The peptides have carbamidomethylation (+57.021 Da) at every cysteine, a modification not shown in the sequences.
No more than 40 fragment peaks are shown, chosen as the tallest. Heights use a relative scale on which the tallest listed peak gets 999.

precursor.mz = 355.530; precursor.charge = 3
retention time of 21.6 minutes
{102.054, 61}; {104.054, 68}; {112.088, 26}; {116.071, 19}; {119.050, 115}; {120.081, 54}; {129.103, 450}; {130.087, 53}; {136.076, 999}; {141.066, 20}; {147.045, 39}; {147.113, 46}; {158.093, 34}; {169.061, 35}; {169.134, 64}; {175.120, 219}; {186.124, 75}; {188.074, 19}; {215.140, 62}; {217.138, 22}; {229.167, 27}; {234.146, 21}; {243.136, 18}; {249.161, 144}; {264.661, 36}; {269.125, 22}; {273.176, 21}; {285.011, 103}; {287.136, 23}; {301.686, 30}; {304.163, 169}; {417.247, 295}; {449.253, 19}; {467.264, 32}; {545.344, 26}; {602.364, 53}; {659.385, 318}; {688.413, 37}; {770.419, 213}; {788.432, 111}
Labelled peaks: 175.12 = y1, 304.16 = y2, 417.25 = y3, 545.34 = y4, 273.18 = y4²⁺, 602.36 = y5, 301.69 = y5²⁺, 659.39 = y6, 788.43 = y7, 158.09 = y1-NH3, 287.14 = y2-NH3, 264.66 = y4-NH3²⁺, 770.42 = y7-H2O, 249.16 = a2, 186.12 = internal GK, 215.14 = internal IE-CO, 243.14 = internal IE, 112.09 = imm(R-NH3), 136.08 = imm(Y)
Interpretation: YIEGGKIER
Posterior probability: 99%
Mods: none; Chemical formula: C47H77N13O15; Share of listed intensity explained: 68%; Observed mass: 1063.568 Da; Order taken from the database: Y1-I2

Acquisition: Sample details: material: cell pellet. The digestion used trypsin. Instrument of acquisition: Q Exactive.